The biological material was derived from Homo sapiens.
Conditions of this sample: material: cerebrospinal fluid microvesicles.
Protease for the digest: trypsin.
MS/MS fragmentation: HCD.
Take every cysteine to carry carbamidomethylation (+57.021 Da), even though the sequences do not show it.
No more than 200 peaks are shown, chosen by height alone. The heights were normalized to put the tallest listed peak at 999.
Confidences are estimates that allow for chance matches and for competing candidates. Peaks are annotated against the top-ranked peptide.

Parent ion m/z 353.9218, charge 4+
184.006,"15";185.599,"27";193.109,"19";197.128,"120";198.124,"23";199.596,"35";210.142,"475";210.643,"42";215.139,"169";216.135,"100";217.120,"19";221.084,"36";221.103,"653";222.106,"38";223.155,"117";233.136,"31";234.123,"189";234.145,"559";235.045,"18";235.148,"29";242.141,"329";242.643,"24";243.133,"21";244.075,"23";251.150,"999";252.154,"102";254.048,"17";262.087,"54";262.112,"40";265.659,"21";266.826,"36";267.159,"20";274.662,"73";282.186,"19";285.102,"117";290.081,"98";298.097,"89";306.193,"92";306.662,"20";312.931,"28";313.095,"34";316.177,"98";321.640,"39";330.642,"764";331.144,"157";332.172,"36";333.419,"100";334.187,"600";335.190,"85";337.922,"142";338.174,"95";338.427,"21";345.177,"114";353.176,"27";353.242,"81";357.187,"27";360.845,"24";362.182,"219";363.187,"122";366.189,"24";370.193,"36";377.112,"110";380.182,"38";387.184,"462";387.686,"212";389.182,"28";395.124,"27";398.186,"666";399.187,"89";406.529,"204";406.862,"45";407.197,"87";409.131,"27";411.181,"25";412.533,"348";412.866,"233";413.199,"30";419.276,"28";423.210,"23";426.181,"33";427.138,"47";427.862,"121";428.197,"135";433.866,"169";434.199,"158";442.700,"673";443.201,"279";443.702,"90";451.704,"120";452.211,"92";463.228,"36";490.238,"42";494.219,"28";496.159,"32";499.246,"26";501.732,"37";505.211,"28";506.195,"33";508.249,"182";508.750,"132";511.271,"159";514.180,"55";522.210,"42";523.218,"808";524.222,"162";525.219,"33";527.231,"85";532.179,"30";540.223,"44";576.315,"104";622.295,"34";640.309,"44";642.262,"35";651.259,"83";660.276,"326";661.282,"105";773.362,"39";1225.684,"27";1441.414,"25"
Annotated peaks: 234.145 -> y_2 +SK, 523.218 -> y_4 +CE, 262.112 -> y_4++, 660.276 -> y_5 +H, 330.642 -> y_5++, 773.362 -> y_6 +L, 387.184 -> y_6++, 451.704 -> y_7++ +E, 508.249 -> y_8++ +L, 433.866 -> y_10+++ +HM(+15.99), 251.150 -> b_2 +LH, 398.186 -> b_3 +M(+15.99), 199.596 -> b_3++, 511.271 -> b_4 +L, 640.309 -> b_5 +E, 216.135 -> y_2-H2O, 217.120 -> y_2-NH3, 345.177 -> y_3-H2O, 505.211 -> y_4-H2O, 506.195 -> y_4-NH3, 642.262 -> y_5-H2O, 321.640 -> y_5-H2O++, 442.700 -> y_7-H2O++, 499.246 -> y_8-H2O++, 334.187 -> b_3-CH4SO, 576.315 -> b_5-CH4SO, 223.155 -> a_2, 370.193 -> a_3, 337.922 -> precursor-CH4SO++++, 215.139 -> int. LE-CO, 243.133 -> int. LE, 262.087 -> int. CE-CO, 285.102 -> int. HM(+15.99), 290.081 -> int. CE, 298.097 -> int. HC, 377.112 -> int. CES, 409.131 -> int. HCE-H2O, 411.181 -> int. LHC, 427.138 -> int. HCE, 527.231 -> int. HM(+15.99)LE, 540.223 -> int. ELHC, 235.148 -> y_2 M+1, 252.154 -> b_2 M+1, 331.144 -> y_5++ M+1, 335.190 -> b_3-CH4SO M+1, 338.174 -> precursor-CH4SO++++ M+1, 338.427 -> precursor-CH4SO++++ M+2, 387.686 -> y_6++ M+1, 399.187 -> b_3 M+1, 434.199 -> y_10+++ M+1, 443.201 -> y_7-H2O++ M+1, 443.702 -> y_7-H2O++ M+2, 508.750 -> y_8++ M+1, 524.222 -> y_4 M+1, 661.282 -> y_5 M+1
Peptide: LHM(+15.99)LELHCESK (confidence 99%)
PTMs: oxidation on M3 | Theoretical neutral mass: 1411.6588 Da | Explained intensity: 66% | Bond coverage: 8 of 10 | Protein: Neural cell adhesion molecule L1-like protein (CHL1, O00533) | Neutral mass: 1411.658 Da | Residues whose order the peaks leave open: C8-E9, S10-K11